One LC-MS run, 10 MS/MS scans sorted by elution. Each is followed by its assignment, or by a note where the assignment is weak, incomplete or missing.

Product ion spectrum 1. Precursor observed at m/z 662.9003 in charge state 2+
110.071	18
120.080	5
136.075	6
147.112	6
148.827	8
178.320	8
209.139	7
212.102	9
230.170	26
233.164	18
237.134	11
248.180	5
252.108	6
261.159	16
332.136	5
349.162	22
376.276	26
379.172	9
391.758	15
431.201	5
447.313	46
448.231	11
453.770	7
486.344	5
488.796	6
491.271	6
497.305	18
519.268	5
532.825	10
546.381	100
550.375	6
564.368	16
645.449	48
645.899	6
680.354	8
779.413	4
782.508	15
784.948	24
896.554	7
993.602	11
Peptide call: IFAPNHVVAK[TMT6plex]
Reliability: 99%
Lower-ranked matches: nothing close
Error: -0.4 ppm
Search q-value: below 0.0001
From protein: Large ribosomal subunit protein eL20 (RPL18A, Q02543)
Measured neutral mass: 1323.786 Da
Stretches of unproven order: I1-F2
Matched peaks: 110.071 [imm. H], 120.080 [imm. F], 209.139 [internal HV-CO], 212.102 [internal PN], 230.170 [cleaved tag], 233.164 [a2], 237.134 [internal HV], 252.108 [internal NH], 261.159 [b2], 349.162 [internal PNH], 376.276 [y1], 391.758 [y5²⁺], 447.313 [y2], 448.231 [internal PNHV], 488.796 [y7-NH3²⁺], 497.305 [y7²⁺], 532.825 [y8²⁺], 546.381 [y3], 645.449 [y4], 680.354 [b6], 779.413 [b7], 782.508 [y5], 896.554 [y6], 993.602 [y7]

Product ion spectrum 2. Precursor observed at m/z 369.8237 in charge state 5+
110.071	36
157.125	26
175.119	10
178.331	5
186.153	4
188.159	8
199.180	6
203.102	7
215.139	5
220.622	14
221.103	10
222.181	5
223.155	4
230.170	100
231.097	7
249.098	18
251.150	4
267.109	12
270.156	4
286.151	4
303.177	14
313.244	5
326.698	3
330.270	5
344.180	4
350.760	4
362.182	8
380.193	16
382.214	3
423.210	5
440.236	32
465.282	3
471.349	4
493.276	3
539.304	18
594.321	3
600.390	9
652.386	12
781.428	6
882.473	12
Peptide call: K[TMT6plex]LEHLITELVHQR
Reliability: 75%
Lower-ranked matches: [TMT6plex]-KLEHLITELVHQR (25%)
From protein: Cytoplasmic dynein 1 heavy chain 1 (DYNC1H1, Q14204)
Measured neutral mass: 1844.082 Da
Matched peaks for the leading candidate: 110.071 [imm. H], 175.119 [y1], 203.102 [internal TE-CO], 215.139 [internal IT], 220.622 [y3²⁺], 223.155 [internal HL-CO], 230.170 [cleaved tag], 231.097 [internal TE], 249.098 [internal EH-H2O], 251.150 [internal HL], 267.109 [internal EH], 270.156 [y4²⁺], 286.151 [y2-NH3], 303.177 [y2], 326.698 [y5²⁺], 330.270 [a1], 344.180 [internal ITE], 362.182 [internal LEH-H2O], 380.193 [internal LEH], 382.214 [y6-H2O²⁺], 423.210 [y3-NH3], 440.236 [y3], 465.282 [internal HLIT], 471.349 [b2], 493.276 [internal LEHL], 539.304 [y4], 600.390 [b3], 652.386 [y5], 781.428 [y6], 882.473 [y7]

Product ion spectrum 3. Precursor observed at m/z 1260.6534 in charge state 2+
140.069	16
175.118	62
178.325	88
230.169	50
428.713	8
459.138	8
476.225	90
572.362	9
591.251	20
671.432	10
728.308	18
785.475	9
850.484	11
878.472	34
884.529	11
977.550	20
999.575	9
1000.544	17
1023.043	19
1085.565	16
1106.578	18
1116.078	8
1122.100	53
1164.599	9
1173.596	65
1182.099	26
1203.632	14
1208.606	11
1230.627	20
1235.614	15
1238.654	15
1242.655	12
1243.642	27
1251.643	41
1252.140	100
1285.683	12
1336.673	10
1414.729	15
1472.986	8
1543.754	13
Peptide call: NYGWK[TMT6plex]VEETVK[TMT6plex]HDWDR
Reliability: 99%
Lower-ranked matches: nothing close
Error: -1.6 ppm
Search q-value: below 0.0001
From protein: Thioredoxin reductase 1, cytoplasmic (TXNRD1, Q16881)
Measured neutral mass: 2519.292 Da
Stretches of unproven order: G3-W4
Matched peaks: 175.118 [y1], 230.169 [cleaved tag], 476.225 [y3], 591.251 [y4], 728.308 [y5], 878.472 [b5], 977.550 [b6], 1000.544 [y12²⁺], 1023.043 [b13²⁺], 1085.565 [y6], 1106.578 [b7], 1116.078 [b14²⁺], 1122.100 [y14²⁺], 1164.599 [b15-H2O²⁺], 1173.596 [b15²⁺], 1203.632 [y15²⁺], 1235.614 [b8], 1251.643 [precursor-H2O²⁺], 1252.140 [precursor-NH3²⁺], 1285.683 [y8], 1336.673 [b9], 1414.729 [y9], 1543.754 [y10]

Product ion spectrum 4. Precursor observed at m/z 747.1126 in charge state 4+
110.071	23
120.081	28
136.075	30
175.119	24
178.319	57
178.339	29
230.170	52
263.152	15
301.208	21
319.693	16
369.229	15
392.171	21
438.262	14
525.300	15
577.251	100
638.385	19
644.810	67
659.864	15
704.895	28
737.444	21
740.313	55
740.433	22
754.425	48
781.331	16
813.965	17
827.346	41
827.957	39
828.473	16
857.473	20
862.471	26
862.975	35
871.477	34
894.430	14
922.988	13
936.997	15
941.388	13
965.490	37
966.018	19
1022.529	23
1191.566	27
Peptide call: [TMT6plex]-AHSLVLTDREGVFSMGNNSYGQC[Carbamidomethyl]GR as its M+1 isotope
Reliability: 99%
Lower-ranked matches: nothing close
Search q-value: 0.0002
From protein: RCC1-like G exchanging factor-like protein (RCC1L, Q96I51)
Measured neutral mass: 2984.421 Da (M+1 peak)
Stretches of unproven order: L6-G11, G21-Q22, C23-G24
Matched peaks: 110.071 [imm. H], 120.081 [imm. F], 136.075 [imm. Y], 175.119 [y1], 230.170 [cleaved tag], 263.152 [b3²⁺], 301.208 [b1], 319.693 [b4²⁺], 369.229 [b5²⁺], 392.171 [y3], 438.262 [b2], 525.300 [b3], 577.251 [y5], 638.385 [b4], 704.895 [b11²⁺], 737.444 [b5], 740.313 [y6], 754.425 [b12²⁺], 827.346 [y7], 827.957 [b13²⁺], 862.471 [b14-H2O²⁺], 862.975 [b14-NH3²⁺], 871.477 [b14²⁺], 936.997 [b15²⁺], 941.388 [y8], 965.490 [b16²⁺], 1022.529 [b17²⁺]

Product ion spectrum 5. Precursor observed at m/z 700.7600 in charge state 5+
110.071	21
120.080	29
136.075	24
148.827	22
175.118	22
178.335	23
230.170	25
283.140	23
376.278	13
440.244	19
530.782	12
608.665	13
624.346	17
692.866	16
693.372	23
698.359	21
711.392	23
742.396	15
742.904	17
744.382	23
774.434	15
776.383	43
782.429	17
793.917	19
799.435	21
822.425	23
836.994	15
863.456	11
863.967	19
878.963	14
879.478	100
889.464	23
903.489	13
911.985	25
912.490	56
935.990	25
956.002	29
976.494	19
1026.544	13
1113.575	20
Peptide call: YEIEHC[Carbamidomethyl]LANK[TMT6plex]VGLNFSPGQSFPASQAHLR
Reliability: 90%
Lower-ranked matches: nothing close
Error: -1.0 ppm
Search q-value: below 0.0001
From protein: Alpha-2-macroglobulin (A2M, Q7SIH1)
Measured neutral mass: 3498.764 Da
Stretches of unproven order: Y1-K10, F15-S16, P17-Q19, Q25-L28
Matched peaks: 110.071 [imm. H], 120.080 [imm. F], 136.075 [imm. Y], 175.118 [y1], 230.170 [cleaved tag], 283.140 [internal PGQ], 440.244 [y8²⁺], 624.346 [y5], 693.372 [y6-H2O], 698.359 [y13²⁺], 711.392 [y6], 744.382 [b10²⁺], 782.429 [y7], 793.917 [b11²⁺], 822.425 [b12²⁺], 878.963 [b13²⁺], 879.478 [y8], 935.990 [b14²⁺], 1026.544 [y9], 1113.575 [y10]

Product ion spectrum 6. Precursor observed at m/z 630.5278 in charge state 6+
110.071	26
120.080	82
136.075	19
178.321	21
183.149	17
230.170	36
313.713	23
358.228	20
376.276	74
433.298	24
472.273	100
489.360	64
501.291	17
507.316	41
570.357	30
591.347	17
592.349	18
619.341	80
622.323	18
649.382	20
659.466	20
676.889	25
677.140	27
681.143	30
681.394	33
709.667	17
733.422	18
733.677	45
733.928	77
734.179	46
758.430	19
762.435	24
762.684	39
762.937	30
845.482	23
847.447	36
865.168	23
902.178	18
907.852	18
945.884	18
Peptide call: [TMT6plex]-QNFIDPLQNLC[Carbamidomethyl]EK[TMT6plex]DLK[TMT6plex]EIQHHLK[TMT6plex] as its M+1 isotope
Reliability: 90%
Lower-ranked matches: nothing close
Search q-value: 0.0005
From protein: Endophilin-A2 (SH3GL1, Q99961)
Measured neutral mass: 3777.123 Da (M+1 peak)
Stretches of unproven order: I4-D5, P6-H20
Matched peaks: 110.071 [imm. H], 120.080 [imm. F], 230.170 [cleaved tag], 313.713 [y3²⁺], 358.228 [b1], 376.276 [y1], 472.273 [b2], 489.360 [y2], 591.347 [a3], 592.349 [a3 13C], 619.341 [b3], 847.447 [b5]

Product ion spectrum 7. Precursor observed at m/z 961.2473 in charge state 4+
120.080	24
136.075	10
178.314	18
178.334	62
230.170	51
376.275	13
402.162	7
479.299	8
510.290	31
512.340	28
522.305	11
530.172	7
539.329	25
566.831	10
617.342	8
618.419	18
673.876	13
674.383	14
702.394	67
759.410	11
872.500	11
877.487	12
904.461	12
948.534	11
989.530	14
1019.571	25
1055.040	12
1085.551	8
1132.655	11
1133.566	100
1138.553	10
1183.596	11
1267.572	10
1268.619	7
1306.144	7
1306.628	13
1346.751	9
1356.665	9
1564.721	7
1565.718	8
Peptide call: FLK[TMT6plex]SGDAAIVDMVPGK[TMT6plex]PMC[Carbamidomethyl]VESFSDYPPLGR
Reliability: 90%
Lower-ranked matches: nothing close
Error: -1.5 ppm
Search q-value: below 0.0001
Measured neutral mass: 3840.960 Da
Stretches of unproven order: F1-K3, S4-A7, V10-D11, M12-V13, P14-E21, S22-D25, P27-R31
Matched peaks: 120.080 [imm. F], 136.075 [imm. Y], 230.170 [cleaved tag], 510.290 [b8²⁺], 512.340 [internal PGK[TMT6plex]], 522.305 [y5-NH3], 539.329 [y5], 566.831 [b9²⁺], 617.342 [internal K[TMT6plex]SGD], 618.419 [b3], 673.876 [b11²⁺], 674.383 [b11²⁺ 13C], 702.394 [y6], 948.534 [b7], 1019.571 [b8], 1132.655 [b9], 1133.566 [y18²⁺], 1138.553 [y10], 1346.751 [b11]

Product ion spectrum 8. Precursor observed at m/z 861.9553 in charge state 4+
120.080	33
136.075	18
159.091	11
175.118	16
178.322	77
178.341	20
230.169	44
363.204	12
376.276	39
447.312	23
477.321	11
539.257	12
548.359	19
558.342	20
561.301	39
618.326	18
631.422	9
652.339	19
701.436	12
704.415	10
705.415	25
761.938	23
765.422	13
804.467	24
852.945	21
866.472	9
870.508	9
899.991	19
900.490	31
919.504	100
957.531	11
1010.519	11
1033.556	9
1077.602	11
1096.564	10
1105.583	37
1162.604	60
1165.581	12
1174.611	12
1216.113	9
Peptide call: [TMT6plex]-IAENFK[TMT6plex]VFDFELSSQDM[Oxidation]TTLLSYNR as its M+2 isotope
Reliability: 85%
Lower-ranked matches: nothing close
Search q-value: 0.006
From protein: Aldo-keto reductase family 1 member B1 (AKR1B1, P15121)
Measured neutral mass: 3443.792 Da (M+2 peak)
Stretches of unproven order: I1-F8, F10-E11, L12-T18, S22-N24
Matched peaks: 120.080 [imm. F], 136.075 [imm. Y], 175.118 [y1], 230.169 [cleaved tag], 539.257 [y4], 652.339 [y5], 704.415 [b8²⁺], 761.938 [b9²⁺], 765.422 [y6], 866.472 [y7], 899.991 [b11²⁺], 900.490 [b11²⁺ 13C], 1165.581 [y10-CH4SO]

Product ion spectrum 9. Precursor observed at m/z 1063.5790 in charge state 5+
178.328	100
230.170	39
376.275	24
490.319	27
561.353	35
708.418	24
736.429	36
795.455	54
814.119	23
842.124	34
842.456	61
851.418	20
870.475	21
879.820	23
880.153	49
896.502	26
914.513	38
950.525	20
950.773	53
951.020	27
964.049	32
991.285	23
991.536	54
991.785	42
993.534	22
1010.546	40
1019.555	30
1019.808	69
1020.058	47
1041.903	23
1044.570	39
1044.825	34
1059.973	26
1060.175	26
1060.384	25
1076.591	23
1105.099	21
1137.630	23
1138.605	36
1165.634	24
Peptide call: [TMT6plex]-ALENTAVK[TMT6plex]ADNIEVFAQGHGIIQVDK[TMT6plex]AYDYLVQNTSFANK[TMT6plex] as its M+2 isotope
Reliability: 60%
Lower-ranked matches: [TMT6plex]-ALENTAVK[TMT6plex]ADNIEVFAQGHGIIQ[Deamidated]VDK[TMT6plex]AYDYLVQNTSFANK[TMT6plex] as its M+1 isotope (15%); [TMT6plex]-ALENTAVK[TMT6plex]ADNIEVFAQ[Deamidated]GHGIIQVDK[TMT6plex]AYDYLVQNTSFANK[TMT6plex] as its M+1 isotope (10%)
From protein: Tripeptidyl-peptidase 2 (TPP2, P29144)
Measured neutral mass: 5312.859 Da (M+2 peak)
Matched peaks for the leading candidate: 230.170 [cleaved tag], 376.275 [y1], 490.319 [y2], 561.353 [y3], 708.418 [y4], 736.429 [b10²⁺], 795.455 [y5], 842.124 [b20³⁺], 842.456 [b20³⁺ 13C], 879.820 [b21³⁺], 880.153 [b21³⁺ 13C], 896.502 [y6], 914.513 [b13²⁺], 964.049 [b14²⁺], 1010.546 [y7], 1138.605 [y8], 1165.634 [b18²⁺]

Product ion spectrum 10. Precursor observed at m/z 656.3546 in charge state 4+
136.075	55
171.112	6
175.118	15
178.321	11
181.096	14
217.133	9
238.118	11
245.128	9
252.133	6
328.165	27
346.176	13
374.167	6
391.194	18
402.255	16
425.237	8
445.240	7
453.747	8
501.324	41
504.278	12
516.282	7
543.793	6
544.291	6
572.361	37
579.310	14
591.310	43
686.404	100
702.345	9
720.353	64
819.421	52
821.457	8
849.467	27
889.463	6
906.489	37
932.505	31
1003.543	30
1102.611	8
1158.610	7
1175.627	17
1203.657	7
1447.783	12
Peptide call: [TMT6plex]-TAAVSC[Carbamidomethyl]LWALTSSEVLSAEQIR as its M+1 isotope
Reliability: 50%
Lower-ranked matches: nothing close
Measured neutral mass: 2621.389 Da (M+1 peak)
Matched peaks: 175.118 [y1], 402.255 [b2], 572.361 [b4], 819.421 [b6], 932.505 [b7]

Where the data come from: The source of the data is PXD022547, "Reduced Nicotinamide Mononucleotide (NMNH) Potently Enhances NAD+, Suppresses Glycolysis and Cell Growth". Material from Homo sapiens was analysed. Sample conditions: material: cultured cells. Enzyme: trypsin. Acquisition: HCD on Orbitrap Fusion Lumos.